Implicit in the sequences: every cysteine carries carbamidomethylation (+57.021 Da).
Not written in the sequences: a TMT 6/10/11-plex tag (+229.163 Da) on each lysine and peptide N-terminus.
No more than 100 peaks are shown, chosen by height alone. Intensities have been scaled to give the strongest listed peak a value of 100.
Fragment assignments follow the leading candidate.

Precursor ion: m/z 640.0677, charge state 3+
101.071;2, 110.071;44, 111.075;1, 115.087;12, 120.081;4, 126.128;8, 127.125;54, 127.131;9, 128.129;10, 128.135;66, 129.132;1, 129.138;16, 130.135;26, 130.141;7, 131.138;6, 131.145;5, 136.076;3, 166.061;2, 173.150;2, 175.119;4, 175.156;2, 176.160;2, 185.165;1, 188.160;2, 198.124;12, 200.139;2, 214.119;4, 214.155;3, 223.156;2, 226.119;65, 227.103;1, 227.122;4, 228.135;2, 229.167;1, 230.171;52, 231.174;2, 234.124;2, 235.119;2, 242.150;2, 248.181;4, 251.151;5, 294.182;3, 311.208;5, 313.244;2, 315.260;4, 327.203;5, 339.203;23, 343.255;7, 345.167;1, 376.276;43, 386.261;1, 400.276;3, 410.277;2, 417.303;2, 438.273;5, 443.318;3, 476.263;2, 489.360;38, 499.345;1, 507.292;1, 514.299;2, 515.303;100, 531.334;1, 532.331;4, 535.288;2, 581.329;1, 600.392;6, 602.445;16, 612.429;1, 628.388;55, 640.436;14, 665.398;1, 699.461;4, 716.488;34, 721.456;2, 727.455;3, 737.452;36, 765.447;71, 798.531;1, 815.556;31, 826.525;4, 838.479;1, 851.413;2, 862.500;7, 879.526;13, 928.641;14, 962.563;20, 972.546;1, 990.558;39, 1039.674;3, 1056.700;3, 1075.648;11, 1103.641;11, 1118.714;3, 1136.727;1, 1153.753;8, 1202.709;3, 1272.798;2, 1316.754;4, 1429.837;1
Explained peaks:
515.303: b3
765.447: b5
128.135: tag reporter
226.119: internal PQ
628.388: b4
127.125: tag reporter
230.171: whole tag
110.071: immonium H
376.276: y1
990.558: b7
489.360: y2
737.452: a5
716.488: y4
815.556: y5
130.135: tag reporter
339.203: internal PQI
962.563: a7
129.138: tag reporter
602.445: y3
928.641: y6
198.124: internal PQ-CO
1103.641: b8
1075.648: a8
128.129: tag reporter
127.131: tag reporter
126.128: tag reporter
1153.753: y8
862.500: b6
343.255: b1
130.141: tag reporter
131.138: tag reporter
600.392: a4
438.273: internal PQIV
327.203: internal IVN
251.151: internal LH
131.145: tag reporter
227.122: internal PQ isotope
1316.754: b10
315.260: a1
214.119: internal VN
699.461: y4-NH3
400.276: b2
214.155: internal QI-CO
1202.709: b9
1056.700: y7
1039.674: y7-NH3
228.135: internal NL
101.071: immonium Q
235.119: internal HP
242.150: internal QI
476.263: internal LHPQ
231.174: whole tag isotope
200.139: internal NL-CO
223.156: internal LH-CO
111.075: immonium H isotope
129.132: tag reporter
1136.727: y8-NH3
972.546: b7-H2O
665.398: internal PQIVNL
798.531: y5-NH3
1429.837: b11
Putative peptide: IGDLHPQIVNLLK - secure, 99%
PTMs: only the fixed ones
Theoretical neutral mass: 1917.1817 Da
Precursor error: -0.2 ppm
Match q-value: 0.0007
Source protein: Collagen alpha-3(VI) chain (COL6A3, P12111)
Species: Homo sapiens
Neutral mass: 1917.181 Da

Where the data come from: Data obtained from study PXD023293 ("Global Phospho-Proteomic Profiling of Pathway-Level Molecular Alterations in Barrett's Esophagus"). The sample was obtained from Homo sapiens. Conditions of this sample: material: esophageal biopsy; multiplexed: Barrett's esophagus, paired adjacent normal and non-Barrett's control biopsies. Protein cleavage by trypsin. The spectra were recorded on Q Exactive HF-X. Fragments with a clear isotope pattern were recalculated as singly charged ions.